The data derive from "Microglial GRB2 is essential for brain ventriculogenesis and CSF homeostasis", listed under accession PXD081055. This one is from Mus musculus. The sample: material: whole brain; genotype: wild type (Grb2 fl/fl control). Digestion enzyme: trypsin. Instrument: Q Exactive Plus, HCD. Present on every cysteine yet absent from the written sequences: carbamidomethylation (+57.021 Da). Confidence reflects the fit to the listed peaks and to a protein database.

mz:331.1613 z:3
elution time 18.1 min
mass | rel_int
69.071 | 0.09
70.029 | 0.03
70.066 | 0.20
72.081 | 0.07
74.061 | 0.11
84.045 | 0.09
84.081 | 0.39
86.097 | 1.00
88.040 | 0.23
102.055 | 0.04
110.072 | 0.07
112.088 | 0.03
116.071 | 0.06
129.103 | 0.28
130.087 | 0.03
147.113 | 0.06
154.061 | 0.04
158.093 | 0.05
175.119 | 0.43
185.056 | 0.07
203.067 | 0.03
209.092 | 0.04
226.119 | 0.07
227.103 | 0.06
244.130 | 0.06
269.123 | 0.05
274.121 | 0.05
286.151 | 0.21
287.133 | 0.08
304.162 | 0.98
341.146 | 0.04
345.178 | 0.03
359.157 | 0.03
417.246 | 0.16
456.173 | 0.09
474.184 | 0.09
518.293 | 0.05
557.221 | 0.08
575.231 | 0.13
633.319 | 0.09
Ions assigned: 175.119 -> y(1) | 304.162 -> y(2) | 417.246 -> y(3) | 518.293 -> y(4) | 633.319 -> y(5) | 359.157 -> b(3) | 474.184 -> b(4) | 575.231 -> b(5) | 158.093 -> y(1)-NH3 | 286.151 -> y(2)-H2O | 287.133 -> y(2)-NH3 | 341.146 -> b(3)-H2O | 456.173 -> b(4)-H2O | 557.221 -> b(5)-H2O | 88.040 -> a(1) | 203.067 -> a(2) | 244.130 -> DK internal | 345.178 -> KDT internal | 74.061 -> T immonium | 84.045 -> E-H2O immonium | 84.081 -> K-NH3 immonium | 86.097 -> L/I immonium | 102.055 -> E immonium | 112.088 -> R-NH3 immonium
Candidate peptides:
* DDKDTIER, 98%
Mods: none
Chemical formula: C39H66N12O18
Calculated monoisotopic mass: 990.4618 Da
Intensity explained: 78%
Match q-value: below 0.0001
Protein: Ras-related C3 botulinum toxin substrate 3 (Rac3, P60764)
Protein positions: 121-128
Protein's organism: Mus musculus